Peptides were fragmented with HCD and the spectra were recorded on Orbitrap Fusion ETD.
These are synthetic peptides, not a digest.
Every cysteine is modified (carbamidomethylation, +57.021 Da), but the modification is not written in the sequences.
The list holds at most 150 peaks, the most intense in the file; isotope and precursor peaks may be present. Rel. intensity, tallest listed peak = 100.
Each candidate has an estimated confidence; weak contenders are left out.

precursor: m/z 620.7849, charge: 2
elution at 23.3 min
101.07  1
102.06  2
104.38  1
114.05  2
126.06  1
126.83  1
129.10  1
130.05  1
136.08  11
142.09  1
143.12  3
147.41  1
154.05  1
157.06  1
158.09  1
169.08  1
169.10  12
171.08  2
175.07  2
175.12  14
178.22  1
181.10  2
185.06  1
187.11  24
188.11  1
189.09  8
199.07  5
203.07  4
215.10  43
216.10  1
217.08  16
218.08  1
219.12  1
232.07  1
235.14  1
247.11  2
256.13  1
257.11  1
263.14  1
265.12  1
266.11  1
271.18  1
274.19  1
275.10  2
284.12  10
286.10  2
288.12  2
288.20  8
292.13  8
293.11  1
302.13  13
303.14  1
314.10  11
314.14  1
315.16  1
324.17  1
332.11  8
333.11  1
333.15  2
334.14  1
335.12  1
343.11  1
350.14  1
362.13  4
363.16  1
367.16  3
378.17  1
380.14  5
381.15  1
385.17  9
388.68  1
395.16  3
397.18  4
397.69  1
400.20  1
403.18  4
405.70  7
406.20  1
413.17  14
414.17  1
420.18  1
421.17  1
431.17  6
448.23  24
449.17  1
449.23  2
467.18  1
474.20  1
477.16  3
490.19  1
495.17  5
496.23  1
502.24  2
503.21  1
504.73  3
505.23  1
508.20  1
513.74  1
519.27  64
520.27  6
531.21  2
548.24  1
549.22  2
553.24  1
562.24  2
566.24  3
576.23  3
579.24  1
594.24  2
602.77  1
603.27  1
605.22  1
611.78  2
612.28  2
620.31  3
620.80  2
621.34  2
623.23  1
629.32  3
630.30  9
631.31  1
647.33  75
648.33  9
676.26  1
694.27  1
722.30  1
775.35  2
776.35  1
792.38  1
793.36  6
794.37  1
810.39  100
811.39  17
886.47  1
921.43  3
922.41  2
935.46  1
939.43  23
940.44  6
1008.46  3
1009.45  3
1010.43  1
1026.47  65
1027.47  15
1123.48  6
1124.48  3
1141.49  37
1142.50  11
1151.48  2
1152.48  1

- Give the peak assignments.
  y6 (810.39); y5 (647.33); y8 (1026.47); y4 (519.27); b2 (215.10); y9 (1141.49); a2 (187.11); y3 (448.23); y7 (939.43); y6 M+1 (811.39); internal SE (217.08); y8 M+1 (1027.47); b4-H2O (413.17); y1 (175.12); b3 (302.13); immonium Y (136.08); y9 M+1 (1142.50); internal DSE-H2O (314.10); b3-H2O (284.12); y5-NH3 (630.30); y5 M+1 (648.33); internal DSE (332.11); internal SE-CO (189.09); internal YQ (292.13); y2 (288.20); y6^2 (405.70); y4 M+1 (520.27); y9-H2O (1123.48); y7 M+1 (940.44); internal DSEY (495.17); internal SEY (380.14); internal SE-H2O (199.07); internal SEY-H2O (362.13); internal DS (203.07); y6-NH3^2 (397.18); y7-H2O (921.43); y8-H2O^2 (504.73); y8-NH3 (1009.45); y8-H2O (1008.46); y9-H2O M+1 (1124.48); b5-H2O (576.23); a5 (566.24); p-H2O^2 (611.78); y9-H2O^2 (562.24); b5 (594.24); internal EY-H2O (275.10); y4-NH3 (502.24); y3 M+1 (449.23); y7-NH3 (922.41); immonium E (102.06); internal DS-CO (175.07); p-H2O^2 M+1 (612.28); internal YQA (363.16); y2-NH3 (271.18); internal EY (293.11); y6^2 M+1 (406.20); y8^2 (513.74); internal EY-CO (265.12); internal DS-H2O (185.06); y8-H2O^2 M+1 (505.23); b6 (722.30); b4-H2O M+1 (414.17); internal AC (232.07); y1-NH3 (158.09); immonium Q (101.07); b2 M+1 (216.10); a2 M+1 (188.11); internal SEYQ (508.20); internal EYQ (421.17); y8-NH3 M+1 (1010.43); y5-NH3 M+1 (631.31); y6-NH3^2 M+1 (397.69); y5^2 (324.17); b3 M+1 (303.14); internal SEY M+1 (381.15); internal DSE M+1 (333.11); internal SE M+1 (218.08)

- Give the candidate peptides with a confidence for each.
  1. VDSEYQACLR (0.99)